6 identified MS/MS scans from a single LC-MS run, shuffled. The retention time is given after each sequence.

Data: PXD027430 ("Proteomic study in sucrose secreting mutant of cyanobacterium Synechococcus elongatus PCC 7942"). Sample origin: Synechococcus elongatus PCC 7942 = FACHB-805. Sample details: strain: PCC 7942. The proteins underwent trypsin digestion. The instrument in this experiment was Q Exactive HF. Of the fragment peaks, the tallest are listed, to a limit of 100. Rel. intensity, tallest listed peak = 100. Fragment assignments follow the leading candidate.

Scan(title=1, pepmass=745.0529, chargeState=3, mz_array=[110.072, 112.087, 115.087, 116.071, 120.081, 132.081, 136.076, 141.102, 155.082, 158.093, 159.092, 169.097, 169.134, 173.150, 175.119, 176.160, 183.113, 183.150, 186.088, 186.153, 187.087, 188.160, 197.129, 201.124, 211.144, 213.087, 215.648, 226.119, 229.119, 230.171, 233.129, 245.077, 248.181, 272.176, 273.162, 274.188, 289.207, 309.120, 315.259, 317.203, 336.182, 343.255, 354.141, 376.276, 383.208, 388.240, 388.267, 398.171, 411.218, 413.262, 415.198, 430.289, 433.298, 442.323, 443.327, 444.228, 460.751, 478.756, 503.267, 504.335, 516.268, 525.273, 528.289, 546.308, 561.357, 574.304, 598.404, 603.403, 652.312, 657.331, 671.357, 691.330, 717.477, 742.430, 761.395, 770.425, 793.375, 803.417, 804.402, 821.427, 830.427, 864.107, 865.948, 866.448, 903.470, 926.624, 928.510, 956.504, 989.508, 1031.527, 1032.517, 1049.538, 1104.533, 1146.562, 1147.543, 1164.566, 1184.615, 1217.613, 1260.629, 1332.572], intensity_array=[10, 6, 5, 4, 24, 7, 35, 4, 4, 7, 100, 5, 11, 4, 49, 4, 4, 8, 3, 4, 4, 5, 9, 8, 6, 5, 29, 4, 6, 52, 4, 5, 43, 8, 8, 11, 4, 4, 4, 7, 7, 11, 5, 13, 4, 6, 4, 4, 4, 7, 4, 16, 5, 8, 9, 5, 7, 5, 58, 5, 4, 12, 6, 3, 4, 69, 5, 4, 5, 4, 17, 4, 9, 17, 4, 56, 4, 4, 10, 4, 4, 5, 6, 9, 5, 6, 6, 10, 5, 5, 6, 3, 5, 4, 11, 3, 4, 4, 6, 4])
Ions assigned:
112.09	immonium R-NH3
120.08	immonium F
141.10	internal-AP-CO
158.09	y1-NH3
159.09	immonium W
169.10	internal-AP
169.13	internal-PV-CO
175.12	y1
197.13	internal-PV
201.12	internal-ID-CO
215.65	y3 2+
229.12	internal-ID
230.17	whole tag
245.08	internal-DE
273.16	y4 2+
274.19	y2
289.21	a1
317.20	b1
383.21	internal-PVW
388.24	b2
411.22	y6 2+
413.26	y3-NH3
415.20	internal-WID
430.29	y3
460.75	y7 2+
503.27	b3
516.27	y8-H2O 2+
525.27	y8 2+
528.29	y4-NH3
546.31	a4
574.30	b4
657.33	y5-NH3
671.36	b5
742.43	a6
770.43	b6
803.42	y6-H2O
804.40	y6-NH3
821.43	y6
830.43	y13 2+
865.95	y14 2+
866.45	y14 2+ 13C
903.47	y7-NH3
928.51	a7
956.50	b7
1031.53	y8-H2O
1032.52	y8-NH3
1049.54	y8
1146.56	y9-H2O
1147.54	y9-NH3
1164.57	y9
1184.62	b9
1260.63	y10-NH3
First choice: (tmt)-SADAPVWIDEVFEDRVR
Confidence: 99%
Not ruled out: nothing close
RT (min): 77.8

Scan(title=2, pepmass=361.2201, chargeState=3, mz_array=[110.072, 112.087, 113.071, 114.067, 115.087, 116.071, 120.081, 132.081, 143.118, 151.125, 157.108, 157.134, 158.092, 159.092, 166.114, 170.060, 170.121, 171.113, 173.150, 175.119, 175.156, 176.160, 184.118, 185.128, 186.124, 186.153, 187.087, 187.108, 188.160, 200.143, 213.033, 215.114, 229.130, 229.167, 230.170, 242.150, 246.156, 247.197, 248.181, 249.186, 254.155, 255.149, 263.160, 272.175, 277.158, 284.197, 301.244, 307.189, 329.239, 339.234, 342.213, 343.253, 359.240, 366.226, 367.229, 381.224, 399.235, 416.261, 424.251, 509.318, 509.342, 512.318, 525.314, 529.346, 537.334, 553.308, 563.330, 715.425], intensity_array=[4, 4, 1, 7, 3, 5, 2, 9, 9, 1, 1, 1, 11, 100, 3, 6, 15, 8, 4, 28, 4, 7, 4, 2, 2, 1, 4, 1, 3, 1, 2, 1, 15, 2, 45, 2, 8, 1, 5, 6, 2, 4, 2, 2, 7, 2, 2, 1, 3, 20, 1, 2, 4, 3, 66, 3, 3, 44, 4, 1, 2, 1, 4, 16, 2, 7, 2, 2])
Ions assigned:
110.07	immonium H
112.09	immonium R-NH3
143.12	internal-LG-CO
157.11	y1-H2O
157.13	internal-IA-CO
158.09	y1-NH3
159.09	immonium W
171.11	internal-LG
175.12	y1
184.12	b1 2+
185.13	internal-IA
229.13	y2-NH3
230.17	whole tag
242.15	internal-GIA
246.16	y2
277.16	b2 2+
284.20	internal-LGI
339.23	a1
342.21	y3-NH3
359.24	y3
367.23	b1
399.24	y4-NH3
416.26	y4
512.32	y5-NH3
525.31	a2
529.35	y5
553.31	b2
715.43	y6
First choice: (tmt)-HWLGIAR
Confidence: 99%
Not ruled out: nothing close
RT (min): 32.3

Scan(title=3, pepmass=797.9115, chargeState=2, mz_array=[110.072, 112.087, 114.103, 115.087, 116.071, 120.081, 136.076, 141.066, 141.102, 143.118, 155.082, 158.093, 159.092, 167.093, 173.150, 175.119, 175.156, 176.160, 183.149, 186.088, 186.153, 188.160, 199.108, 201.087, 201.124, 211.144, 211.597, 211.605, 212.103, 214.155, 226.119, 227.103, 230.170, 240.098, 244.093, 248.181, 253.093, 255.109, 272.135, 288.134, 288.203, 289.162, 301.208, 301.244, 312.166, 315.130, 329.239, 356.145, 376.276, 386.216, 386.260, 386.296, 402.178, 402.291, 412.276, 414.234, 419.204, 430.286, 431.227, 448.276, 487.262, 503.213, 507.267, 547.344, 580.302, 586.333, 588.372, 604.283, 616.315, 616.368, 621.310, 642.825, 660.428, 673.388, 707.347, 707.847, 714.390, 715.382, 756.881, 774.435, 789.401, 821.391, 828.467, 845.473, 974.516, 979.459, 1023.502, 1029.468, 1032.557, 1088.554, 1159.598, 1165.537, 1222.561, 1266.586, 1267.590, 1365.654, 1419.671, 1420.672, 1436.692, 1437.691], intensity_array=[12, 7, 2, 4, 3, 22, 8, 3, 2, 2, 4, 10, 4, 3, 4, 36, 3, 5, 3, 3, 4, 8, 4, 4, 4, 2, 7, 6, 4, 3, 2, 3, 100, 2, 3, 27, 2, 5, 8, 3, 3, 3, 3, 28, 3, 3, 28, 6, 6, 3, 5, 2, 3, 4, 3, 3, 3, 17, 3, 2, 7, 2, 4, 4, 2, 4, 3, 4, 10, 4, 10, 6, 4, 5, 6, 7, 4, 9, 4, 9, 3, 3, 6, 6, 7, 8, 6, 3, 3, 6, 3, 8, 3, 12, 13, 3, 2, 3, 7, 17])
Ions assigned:
112.09	immonium R-NH3
120.08	immonium F
158.09	y1-NH3
159.09	immonium W
175.12	y1
230.17	whole tag
272.14	y2-NH3
289.16	y2
301.24	a1
315.13	internal-AEN
329.24	b1
402.29	a2
412.28	b2-H2O
419.20	y3-NH3
430.29	b2
507.27	y4
588.37	a3
604.28	y5-NH3
616.37	b3
621.31	y5
673.39	b4
774.44	b5
789.40	precursor-NH3 2+
821.39	y7
845.47	b6
974.52	b7
979.46	y9
1088.55	b8
1159.60	b9
1165.54	y10
1266.59	y11
1267.59	y11 13C
First choice: (tmt)-VTWGTAENAFNR
Confidence: 99%
Not ruled out: nothing close
RT (min): 54.8

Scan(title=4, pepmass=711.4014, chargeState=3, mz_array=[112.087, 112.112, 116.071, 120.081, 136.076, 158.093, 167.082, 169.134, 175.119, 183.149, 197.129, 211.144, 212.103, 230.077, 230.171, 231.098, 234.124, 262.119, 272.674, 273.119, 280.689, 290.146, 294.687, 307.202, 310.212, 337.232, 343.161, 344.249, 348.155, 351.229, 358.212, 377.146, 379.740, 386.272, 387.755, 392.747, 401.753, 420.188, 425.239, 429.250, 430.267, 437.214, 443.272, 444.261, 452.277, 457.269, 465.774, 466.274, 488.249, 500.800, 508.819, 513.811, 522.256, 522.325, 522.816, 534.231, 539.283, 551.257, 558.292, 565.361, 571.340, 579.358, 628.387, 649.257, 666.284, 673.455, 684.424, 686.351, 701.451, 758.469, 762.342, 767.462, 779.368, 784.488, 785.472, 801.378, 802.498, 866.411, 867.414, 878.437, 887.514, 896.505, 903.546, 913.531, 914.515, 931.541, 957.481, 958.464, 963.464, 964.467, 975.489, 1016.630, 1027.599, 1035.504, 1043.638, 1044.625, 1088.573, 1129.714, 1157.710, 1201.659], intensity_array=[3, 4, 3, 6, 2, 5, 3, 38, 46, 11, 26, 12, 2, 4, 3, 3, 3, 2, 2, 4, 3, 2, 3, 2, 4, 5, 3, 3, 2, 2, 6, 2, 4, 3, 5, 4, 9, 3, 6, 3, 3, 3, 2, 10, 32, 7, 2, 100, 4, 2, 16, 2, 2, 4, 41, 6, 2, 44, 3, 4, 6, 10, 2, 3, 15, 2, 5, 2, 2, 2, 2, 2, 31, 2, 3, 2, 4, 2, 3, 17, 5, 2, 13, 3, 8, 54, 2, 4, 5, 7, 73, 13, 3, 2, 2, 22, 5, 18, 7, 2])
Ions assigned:
112.09	immonium R-NH3
120.08	immonium F
158.09	y1-NH3
169.13	internal-PV-CO
175.12	y1
183.15	internal-LP-CO
197.13	internal-PV
211.14	internal-LP
230.08	internal-DN
230.17	whole tag
231.10	internal-TE
234.12	internal-NF-CO
262.12	internal-NF
273.12	y2-NH3
290.15	y2
294.69	b3 2+
310.21	internal-LPV
343.16	internal-IDN
351.23	b4 2+
377.15	internal-DNF
386.27	b1
392.75	b5-H2O 2+
401.75	b5 2+
420.19	y3-NH3
425.24	internal-PVID
437.21	y3
457.27	b6-H2O 2+
466.27	b6 2+
488.25	y8 2+
513.81	b7-H2O 2+
522.82	b7 2+
534.23	y4-NH3
539.28	internal-PVIDN
551.26	y4
571.34	b3-NH3
579.36	b8 2+
649.26	y5-NH3
666.28	y5
673.46	a4
684.42	b4-NH3
686.35	internal-PVIDNF
701.45	b4
762.34	y6-NH3
779.37	y6
784.49	b5-H2O
785.47	b5-NH3
802.50	b5
878.44	y7
903.55	a6
913.53	b6-H2O
914.52	b6-NH3
931.54	b6
957.48	y8-H2O
958.46	y8-NH3
975.49	y8
1016.63	a7
1027.60	b7-NH3
1044.63	b7
1088.57	y9
1129.71	a8
1157.71	b8
1201.66	y10
First choice: (tmt)-RTTITELLPVIDNFDR
Confidence: 99%
Not ruled out: nothing close
RT (min): 78.1

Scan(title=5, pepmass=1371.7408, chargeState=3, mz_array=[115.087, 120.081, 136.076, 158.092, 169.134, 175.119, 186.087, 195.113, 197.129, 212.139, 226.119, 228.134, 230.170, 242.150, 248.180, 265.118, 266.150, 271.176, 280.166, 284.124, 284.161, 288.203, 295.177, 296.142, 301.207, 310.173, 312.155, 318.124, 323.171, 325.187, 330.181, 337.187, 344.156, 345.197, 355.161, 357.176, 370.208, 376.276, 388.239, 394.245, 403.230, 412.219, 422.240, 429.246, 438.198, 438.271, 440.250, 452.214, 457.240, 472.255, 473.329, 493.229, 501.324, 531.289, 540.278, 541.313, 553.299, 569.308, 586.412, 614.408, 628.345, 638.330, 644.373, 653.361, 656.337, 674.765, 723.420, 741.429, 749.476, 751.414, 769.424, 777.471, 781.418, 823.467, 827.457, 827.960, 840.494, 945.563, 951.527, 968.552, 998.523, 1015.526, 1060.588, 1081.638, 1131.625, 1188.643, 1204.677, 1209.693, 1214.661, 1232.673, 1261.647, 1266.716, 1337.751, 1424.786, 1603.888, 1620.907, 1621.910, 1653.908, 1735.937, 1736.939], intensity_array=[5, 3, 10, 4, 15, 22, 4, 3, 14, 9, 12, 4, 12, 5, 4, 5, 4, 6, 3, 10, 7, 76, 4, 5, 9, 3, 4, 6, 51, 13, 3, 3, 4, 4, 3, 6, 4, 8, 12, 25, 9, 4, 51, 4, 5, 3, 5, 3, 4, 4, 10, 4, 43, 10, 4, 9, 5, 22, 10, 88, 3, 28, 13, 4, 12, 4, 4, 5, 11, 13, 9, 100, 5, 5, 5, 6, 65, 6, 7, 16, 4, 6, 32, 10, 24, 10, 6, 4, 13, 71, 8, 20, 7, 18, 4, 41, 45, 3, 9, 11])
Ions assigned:
120.08	immonium F
136.08	immonium Y
158.09	y1-NH3
169.13	internal-PV-CO
175.12	y1
186.09	internal-GQ
195.11	internal-PP
197.13	internal-PV
226.12	internal-PQ
228.13	internal-QV
230.17	whole tag
242.15	internal-QL
265.12	internal-YT
266.15	y4 2+
271.18	y2-NH3
284.12	internal-PAD
284.16	internal-PVS
288.20	y2
301.21	b1
312.16	internal-DPV
323.17	internal-PPQ
325.19	internal-PQV
344.16	internal-SAGQ
355.16	internal-PADA
357.18	internal-LQD
370.21	internal-QLQ
388.24	b2
403.23	y3
412.22	internal-PVSAG
422.24	internal-PPQV
438.27	internal-LQPV
472.26	internal-PQVF
473.33	a3
493.23	internal-YTLD
501.32	b3
531.29	y4
540.28	internal-PVSAGQ
553.30	internal-PVLQD
569.31	internal-PPQVF
586.41	a4
614.41	b4
644.37	y5
656.34	internal-PPQVFS
749.48	a5
777.47	b5
823.47	y7-NH3
840.49	y7
945.56	b7
951.53	y8-NH3
968.55	y8
1060.59	b8
1081.64	y9
1131.63	b9
1204.68	a10
1209.69	y10
1214.66	b10-H2O
1232.67	b10
1266.72	y11
1337.75	y12
1424.79	y13
1603.89	y15-NH3
1620.91	y15
1621.91	y15 13C
1653.91	b14
1735.94	y16
1736.94	y16 13C
First choice: (tmt)-ASLIYPADATPPQVFSIYTLDPVSAGQLQPVLQDLR
Confidence: 99%
Not ruled out: nothing close
RT (min): 116.0

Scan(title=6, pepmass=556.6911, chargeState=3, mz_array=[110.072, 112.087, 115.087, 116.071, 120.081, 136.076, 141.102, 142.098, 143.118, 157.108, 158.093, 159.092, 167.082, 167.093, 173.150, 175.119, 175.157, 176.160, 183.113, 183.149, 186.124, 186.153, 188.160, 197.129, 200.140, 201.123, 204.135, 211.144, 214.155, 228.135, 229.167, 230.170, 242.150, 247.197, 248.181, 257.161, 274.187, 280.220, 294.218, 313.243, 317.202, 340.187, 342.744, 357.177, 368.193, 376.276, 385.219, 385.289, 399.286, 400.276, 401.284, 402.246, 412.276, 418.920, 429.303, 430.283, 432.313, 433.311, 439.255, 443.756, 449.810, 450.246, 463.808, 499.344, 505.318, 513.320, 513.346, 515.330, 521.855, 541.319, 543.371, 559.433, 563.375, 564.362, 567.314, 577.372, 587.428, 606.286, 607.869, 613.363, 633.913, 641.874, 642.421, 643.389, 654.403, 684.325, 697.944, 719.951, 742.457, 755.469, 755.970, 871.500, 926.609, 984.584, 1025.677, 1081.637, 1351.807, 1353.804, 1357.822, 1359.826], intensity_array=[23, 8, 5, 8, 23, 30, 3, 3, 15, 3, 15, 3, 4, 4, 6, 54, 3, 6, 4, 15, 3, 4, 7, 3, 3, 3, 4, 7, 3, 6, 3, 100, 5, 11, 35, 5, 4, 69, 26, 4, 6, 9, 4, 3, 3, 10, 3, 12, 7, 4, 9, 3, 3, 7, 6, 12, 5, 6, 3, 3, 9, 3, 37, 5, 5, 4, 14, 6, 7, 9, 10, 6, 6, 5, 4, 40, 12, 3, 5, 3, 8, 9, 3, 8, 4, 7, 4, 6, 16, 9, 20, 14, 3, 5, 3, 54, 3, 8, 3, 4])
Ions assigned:
112.09	immonium R-NH3
157.11	y1-H2O
158.09	y1-NH3
175.12	y1
230.17	whole tag
257.16	y2-NH3
274.19	y2
294.22	b1 2+
340.19	internal-PIE
342.74	b2 2+
357.18	internal-EVQ
385.22	y3-NH3
399.29	b3 2+
402.25	y3
439.26	internal-PIEV
463.81	b4 2+
513.35	b5 2+
515.33	y4
541.32	y9 2+
559.43	a1
567.31	internal-PIEVQ
577.37	b6 2+
587.43	b1
633.91	b7 2+
643.39	y5
697.94	b8 2+
742.46	y6
871.50	y7
926.61	b4
984.58	y8
1025.68	b5
1081.64	y9
First choice: (tmt)-K(tmt)PIEVQLQVR
Confidence: 99%
Not ruled out: nothing close
RT (min): 42.5